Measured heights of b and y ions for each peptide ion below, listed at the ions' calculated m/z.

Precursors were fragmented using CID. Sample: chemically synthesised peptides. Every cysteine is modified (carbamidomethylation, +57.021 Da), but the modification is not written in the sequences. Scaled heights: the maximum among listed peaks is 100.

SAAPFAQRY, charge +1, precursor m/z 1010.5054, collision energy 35
327.166  1 b4
338.182  3 y2
466.241  5 y3
474.235  5 b5
537.278  9 y4
545.272  11 b6
673.330  8 b7
684.346  4 y5
781.399  36 y6
829.432  100 b8
852.436  14 y7
923.473  6 y8

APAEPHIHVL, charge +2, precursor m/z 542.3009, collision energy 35
169.097  6 b2
231.170  5 y2
240.134  5 b3
302.148  1 b6^2+
309.690  1 y5^2+
358.216  7 y6^2+
358.690  7 b7^2+
368.229  10 y3
369.177  29 b4
422.737  1 y7^2+
427.219  44 b8^2+
458.256  11 y8^2+
466.230  1 b5
476.754  100 b9^2+
481.313  5 y4
506.782  50 y9^2+
603.289  4 b6
618.372  3 y5
715.425  57 y6
716.373  28 b7
844.468  7 y7
853.432  12 b8
915.505  14 y8
952.500  1 b9
1012.557  1 y9

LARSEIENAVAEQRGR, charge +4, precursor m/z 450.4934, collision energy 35
130.085  1 y3^3+
171.118  1 b3^2+
175.119  1 y1
185.128  2 b2
194.624  1 y3^2+
214.634  1 b4^2+
232.140  1 y2
258.654  17 y4^2+
272.488  3 y7^3+
279.156  5 b5^2+
296.167  2 y8^3+
323.175  16 y5^2+
334.181  20 y9^3+
335.698  23 b6^2+
341.230  3 b3
358.694  100 y6^2+
377.195  15 y10^3+
388.242  1 y3
408.228  2 y7^2+
428.262  4 b4
443.746  18 y8^2+
457.241  11 b8^2+
486.915  2 y13^3+
492.759  49 b9^2+
516.300  2 y4
523.278  1 b14^3+
542.285  9 b15^3+
542.293  9 b10^2+
557.304  94 b5
562.627  25 y15^3+
565.289  45 y10^2+
577.812  2 b11^2+
621.831  3 y11^2+
642.333  4 b12^2+
645.343  1 y5
670.388  27 b6
686.352  19 y12^2+
706.362  1 b13^2+
716.380  1 y6
784.413  1 b14^2+
799.431  12 b7
807.919  1 y14^2+
815.448  1 y7
843.438  1 y15^2+
913.474  1 b8
984.511  2 b9
1083.579  1 b10
1154.616  1 b11

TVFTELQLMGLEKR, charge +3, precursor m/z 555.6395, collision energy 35
175.119  1 y1
201.123  6 b2
301.685  1 y5^2+
303.214  1 y2
348.192  1 b3
367.205  1 y6^2+
423.747  1 y7^2+
432.257  1 y3
449.239  1 b4
487.776  1 y8^2+
544.318  1 y9^2+
545.341  1 y4
578.282  1 b5
602.362  1 y5
608.840  1 y10^2+
659.363  5 y11^2+
691.366  1 b6
732.898  100 y12^2+
733.403  100 y6
745.900  1 b13^2+
782.432  1 y13^2+
819.425  1 b7
846.487  1 y7
932.509  1 b8
974.545  1 y8
1063.549  1 b9
1120.571  1 b10

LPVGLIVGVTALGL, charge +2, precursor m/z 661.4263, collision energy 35
189.123  1 y2
211.144  5 b2
302.207  13 y3
310.213  9 b3
367.234  6 b4
373.245  8 y4
474.292  58 y5
480.318  16 b5
573.361  89 y6
593.402  27 b6
630.382  55 y7
692.471  30 b7
729.451  22 y8
749.492  5 b8
842.535  17 y9
848.560  100 b9
949.608  16 b10
955.619  2 y10
1012.640  9 y11
1020.645  51 b11
1111.708  4 y12
1133.729  43 b12
1190.751  22 b13
1208.761  4 y13